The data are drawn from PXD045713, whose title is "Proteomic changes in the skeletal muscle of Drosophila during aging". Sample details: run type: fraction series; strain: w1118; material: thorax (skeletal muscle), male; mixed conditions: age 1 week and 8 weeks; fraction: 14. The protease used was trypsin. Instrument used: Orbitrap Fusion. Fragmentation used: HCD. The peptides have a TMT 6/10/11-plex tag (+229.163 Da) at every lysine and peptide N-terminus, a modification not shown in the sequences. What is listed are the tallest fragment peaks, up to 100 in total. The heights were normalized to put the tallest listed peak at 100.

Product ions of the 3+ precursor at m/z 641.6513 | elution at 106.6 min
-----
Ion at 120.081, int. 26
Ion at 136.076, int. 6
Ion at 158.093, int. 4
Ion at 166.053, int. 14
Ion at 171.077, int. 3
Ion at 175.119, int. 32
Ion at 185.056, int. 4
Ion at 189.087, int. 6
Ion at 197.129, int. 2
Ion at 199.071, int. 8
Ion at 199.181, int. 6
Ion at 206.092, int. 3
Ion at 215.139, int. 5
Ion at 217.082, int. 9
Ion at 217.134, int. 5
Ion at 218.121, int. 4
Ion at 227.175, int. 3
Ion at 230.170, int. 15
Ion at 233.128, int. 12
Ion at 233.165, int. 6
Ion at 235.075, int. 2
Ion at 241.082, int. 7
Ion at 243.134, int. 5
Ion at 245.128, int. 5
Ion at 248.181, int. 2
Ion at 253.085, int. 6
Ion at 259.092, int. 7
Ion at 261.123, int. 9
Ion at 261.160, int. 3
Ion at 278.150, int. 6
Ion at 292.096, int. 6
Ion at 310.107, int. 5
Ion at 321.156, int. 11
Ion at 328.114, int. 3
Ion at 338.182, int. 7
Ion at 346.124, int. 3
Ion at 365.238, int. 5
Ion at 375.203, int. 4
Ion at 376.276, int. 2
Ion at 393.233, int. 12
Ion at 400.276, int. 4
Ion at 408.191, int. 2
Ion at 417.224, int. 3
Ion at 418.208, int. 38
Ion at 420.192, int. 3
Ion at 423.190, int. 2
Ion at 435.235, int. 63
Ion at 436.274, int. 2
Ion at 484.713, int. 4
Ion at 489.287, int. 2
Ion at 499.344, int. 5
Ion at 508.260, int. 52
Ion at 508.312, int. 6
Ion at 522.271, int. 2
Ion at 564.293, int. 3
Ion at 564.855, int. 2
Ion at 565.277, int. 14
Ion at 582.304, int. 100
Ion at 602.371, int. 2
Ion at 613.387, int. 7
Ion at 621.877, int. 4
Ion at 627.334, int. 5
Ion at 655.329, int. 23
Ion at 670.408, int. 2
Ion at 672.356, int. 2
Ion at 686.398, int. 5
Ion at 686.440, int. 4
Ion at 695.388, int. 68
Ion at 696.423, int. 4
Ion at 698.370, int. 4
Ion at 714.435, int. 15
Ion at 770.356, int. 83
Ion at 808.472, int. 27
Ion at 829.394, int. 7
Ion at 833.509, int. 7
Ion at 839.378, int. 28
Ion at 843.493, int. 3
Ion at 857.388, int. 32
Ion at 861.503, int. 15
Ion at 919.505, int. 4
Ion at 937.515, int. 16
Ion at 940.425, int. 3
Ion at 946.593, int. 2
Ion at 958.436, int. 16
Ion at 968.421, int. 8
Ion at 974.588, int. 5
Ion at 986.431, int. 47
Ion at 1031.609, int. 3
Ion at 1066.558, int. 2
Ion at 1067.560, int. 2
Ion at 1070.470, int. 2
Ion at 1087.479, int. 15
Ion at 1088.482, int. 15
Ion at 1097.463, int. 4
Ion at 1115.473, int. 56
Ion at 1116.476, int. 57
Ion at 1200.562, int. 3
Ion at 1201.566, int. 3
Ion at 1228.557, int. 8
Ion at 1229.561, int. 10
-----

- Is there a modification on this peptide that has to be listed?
  No, none.

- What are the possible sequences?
  YDFDSEELIFPYR, probability 99%

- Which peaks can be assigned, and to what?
  imm F 120.081
imm Y 136.076
y1-17 158.093
y1 175.119
internal SE-28 189.087
internal SE-18 199.071
internal LI-28 199.181
internal EL-28 215.139
internal SE 217.082
internal FP-28 217.134
y3^2 218.121
internal LI 227.175
tag ion 230.170
internal PY-28 233.128
internal IF-28 233.165
internal EE-18 241.082
internal EL 243.134
internal FP 245.128
internal EE 259.092
internal PY 261.123
internal IF 261.160
y2-17 321.156
internal SEE-18 328.114
y2 338.182
internal SEE 346.124
a1 365.238
b1 393.233
internal FPY 408.191
y3-18 417.224
y3-17 418.208
y3 435.235
b2 508.260
y4-18 564.293
y4-17 565.277
y4 582.304
a3 627.334
b3 655.329
y5 695.388
b4 770.356
y6 808.472
a5 829.394
b5-18 839.378
b5 857.388
y7-18 919.505
y7 937.515
a6 958.436
b6-18 968.421
b6 986.431
y8 1066.558
y8 M+1 1067.560
a7 1087.479
a7 M+1 1088.482
b7-18 1097.463
b7 1115.473
b7 M+1 1116.476
a8 1200.562
a8 M+1 1201.566
b8 1228.557
b8 M+1 1229.561